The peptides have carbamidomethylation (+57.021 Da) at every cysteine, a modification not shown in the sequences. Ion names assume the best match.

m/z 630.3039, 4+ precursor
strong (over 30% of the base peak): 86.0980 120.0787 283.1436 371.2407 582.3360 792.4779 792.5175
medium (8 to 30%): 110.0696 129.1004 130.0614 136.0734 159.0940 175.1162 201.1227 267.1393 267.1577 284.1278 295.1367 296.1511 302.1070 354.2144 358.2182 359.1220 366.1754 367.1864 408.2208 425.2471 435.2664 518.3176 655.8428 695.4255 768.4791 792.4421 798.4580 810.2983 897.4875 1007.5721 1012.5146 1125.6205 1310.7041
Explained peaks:
m/z 175.1162: y1
m/z 435.2664: y3
m/z 582.3360: y4
m/z 695.4255: y5
m/z 792.4779: y6
m/z 1007.5721: y8
m/z 810.2983: b7-NH3
m/z 283.1436: a2
m/z 86.0980: L/I immonium
m/z 120.0787: F immonium
m/z 136.0734: Y immonium
m/z 159.0940: W immonium
Peptide: FYTEDGNWDLVGNNTPIFFIR
Est. probability: 90%
Other candidates: nothing close
Theoretical neutral mass: 2517.1965 Da | Mass error: -4.0 ppm | Bond coverage: 6 of 20 | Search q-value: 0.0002 | Precursor neutral mass: 2517.186 Da | Residues whose order the peaks leave open: F1-N13, N14-T15, F19-I20

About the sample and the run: The specimen is from Homo sapiens. The proteins were cleaved with trypsin. Instrument | TripleTOF 5600.